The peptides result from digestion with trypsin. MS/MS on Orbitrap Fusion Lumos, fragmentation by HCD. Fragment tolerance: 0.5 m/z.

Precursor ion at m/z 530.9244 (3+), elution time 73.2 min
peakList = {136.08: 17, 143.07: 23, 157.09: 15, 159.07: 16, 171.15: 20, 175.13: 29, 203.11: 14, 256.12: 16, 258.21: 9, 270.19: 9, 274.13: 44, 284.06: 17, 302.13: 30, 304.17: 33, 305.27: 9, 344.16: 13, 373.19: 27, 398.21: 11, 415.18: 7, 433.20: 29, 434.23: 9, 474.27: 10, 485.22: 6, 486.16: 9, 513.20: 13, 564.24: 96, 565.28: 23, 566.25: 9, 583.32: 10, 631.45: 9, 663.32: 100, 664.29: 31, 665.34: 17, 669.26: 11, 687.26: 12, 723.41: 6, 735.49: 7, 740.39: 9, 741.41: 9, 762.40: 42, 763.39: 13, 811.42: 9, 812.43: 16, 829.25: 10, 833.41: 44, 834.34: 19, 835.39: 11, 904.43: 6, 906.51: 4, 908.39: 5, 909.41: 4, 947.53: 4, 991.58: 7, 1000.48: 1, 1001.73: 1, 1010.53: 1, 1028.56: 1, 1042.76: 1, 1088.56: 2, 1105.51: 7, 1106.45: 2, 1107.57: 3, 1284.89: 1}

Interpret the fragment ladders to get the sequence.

The precursor at m/z 530.9244 with charge 3+ has a neutral mass of 1589.751 Da.

Reading from the C-terminal end, the y series starts at water plus a proton (19.018):
y1 175.13: +156.11 = R
y2 304.17: +129.04 = E
y3 433.20: +129.03 = E
y4 564.24: +131.04 = M
y5 663.32: +99.08 = V
y6 762.40: +99.08 = V
y7 833.41: +71.01 = A
y8 904.43: +71.02 = A
y9 991.58: +87.15 = S
y10 1105.51: +113.93 = N
The whole peptide (MH+) lies 485.25 above the last y ion, matching residues left unassigned

Take a proton (1.007) as the start and read the b series from the N-terminus:
b2 302.13: +301.12 = a gap (could be D + W, in either order)
b3 373.19: +71.06 = A
b4 486.16: +112.97 = L/I
b6 687.26: +201.10 = a gap (could be N + S, in either order)
b8 829.25: +141.99 = a mass that would fit A + A

These singly charged ions give only part of the sequence: (301.12 Da)ALNSAAVVMEER. Each L may be isoleucine.

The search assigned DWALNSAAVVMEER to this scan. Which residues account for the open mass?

301.12: DW, 301.106 by calculation
Whole peptide: calculated 1589.751 Da, measured 1589.751.

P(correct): 99%
Assigned peaks: 175.13 [y1]; 304.17 [y2]; 433.20 [y3]; 564.24 [y4]; 663.32 [y5]; 762.40 [y6]; 833.41 [y7]; 904.43 [y8]; 991.58 [y9]; 1105.51 [y10]; 302.13 [b2]; 373.19 [b3]; 486.16 [b4]; 687.26 [b6]; 344.16 [b6(2+)]; 829.25 [b8]; 157.09 [y1-H2O]; 1088.56 [y10-NH3]; 284.06 [b2-H2O]; 583.32 [b5-NH3]; 669.26 [b6-H2O]; 740.39 [b7-H2O]; 811.42 [b8-H2O]; 1010.53 [b10-NH3]; 274.13 [a2]; 159.07 [immonium W]; 434.23 [y3 isotope]; 565.28 [y4 isotope]; 664.29 [y5 isotope]; 763.39 [y6 isotope]; 834.34 [y7 isotope]; 1106.45 [y10 isotope]